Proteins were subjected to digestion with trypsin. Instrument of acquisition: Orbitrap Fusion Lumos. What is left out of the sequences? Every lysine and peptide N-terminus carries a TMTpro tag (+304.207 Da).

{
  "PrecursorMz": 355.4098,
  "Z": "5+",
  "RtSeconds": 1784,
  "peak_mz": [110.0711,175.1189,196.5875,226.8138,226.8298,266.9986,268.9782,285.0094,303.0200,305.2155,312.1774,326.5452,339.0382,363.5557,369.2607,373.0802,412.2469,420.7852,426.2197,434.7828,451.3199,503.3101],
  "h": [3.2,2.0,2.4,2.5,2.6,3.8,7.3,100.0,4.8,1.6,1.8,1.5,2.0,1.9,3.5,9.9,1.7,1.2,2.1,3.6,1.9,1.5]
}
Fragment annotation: 434.78 -> b2(2+); 369.26 -> b1(2+); 110.07 -> Imm-H; 426.22 -> y3; 175.12 -> y1; 312.18 -> y2; 412.25 -> b6(3+); 305.22 -> intact tag; 503.31 -> b3(2+)
Candidates, best first:
* KMHTAGINHR 0.90
Mods: only the fixed ones
Error: +0.1 ppm
Explained intensity: 13%
Residues the ladder does not order: T4-G6